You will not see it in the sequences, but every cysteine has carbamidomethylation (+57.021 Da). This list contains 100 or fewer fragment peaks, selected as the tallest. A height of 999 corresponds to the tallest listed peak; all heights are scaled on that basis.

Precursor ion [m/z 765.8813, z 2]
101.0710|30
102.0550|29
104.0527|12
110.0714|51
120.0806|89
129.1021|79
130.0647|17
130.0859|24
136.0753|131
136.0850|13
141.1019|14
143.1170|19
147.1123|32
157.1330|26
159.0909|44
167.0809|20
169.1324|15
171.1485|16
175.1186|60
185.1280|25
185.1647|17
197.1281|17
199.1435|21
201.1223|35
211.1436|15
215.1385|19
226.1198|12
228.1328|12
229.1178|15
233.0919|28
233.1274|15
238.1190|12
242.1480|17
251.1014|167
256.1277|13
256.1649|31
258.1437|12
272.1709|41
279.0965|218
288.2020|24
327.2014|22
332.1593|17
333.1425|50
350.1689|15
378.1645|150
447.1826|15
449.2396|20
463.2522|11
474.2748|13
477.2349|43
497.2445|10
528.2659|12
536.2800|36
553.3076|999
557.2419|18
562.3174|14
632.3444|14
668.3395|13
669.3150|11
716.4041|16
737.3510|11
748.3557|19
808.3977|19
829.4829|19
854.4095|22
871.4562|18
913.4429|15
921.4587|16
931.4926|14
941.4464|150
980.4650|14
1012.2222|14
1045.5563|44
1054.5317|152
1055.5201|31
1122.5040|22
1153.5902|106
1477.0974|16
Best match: N[Deamidated]YVVLSWDPPSPR
Chance of being right: 0.98
Monoisotopic mass: 1529.7514 Da | Error: -2.2 ppm | Explained intensity: 66% | Backbone bonds with an ion: 9 of 12 | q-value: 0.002 | Protein's organism: Mus musculus | Precursor neutral mass: 1529.748 Da
Identified fragments: 136.0753 = imm(Y), 159.0909 = imm(W), 171.1485 = internal VV-CO, 175.1186 = y1, 199.1435 = internal VV, 201.1223 = internal LS, 251.1014 = a2, 272.1709 = y2, 279.0965 = b2, 350.1689 = a3, 378.1645 = b3, 449.2396 = a4, 477.2349 = b4, 536.2800 = y5-NH3, 553.3076 = y5, 668.3395 = y6, 854.4095 = y7, 941.4464 = y8, 1054.5317 = y9, 1153.5902 = y10

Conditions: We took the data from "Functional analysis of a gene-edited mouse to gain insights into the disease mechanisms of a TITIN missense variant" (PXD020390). The origin of the sample is Mus musculus. The study characterises a CRISPR-edited mouse carrying the titin A178D missense variant, which is linked to non-compaction and dilated cardiomyopathy, to find the disease mechanism. Unsupervised proteomics compared hearts from wild-type and homozygous A178D littermates, with the myofilament and cytoplasmic protein fractions analysed separately. Sample conditions: material: heart. enzyme=trypsin. MS used: Q Exactive.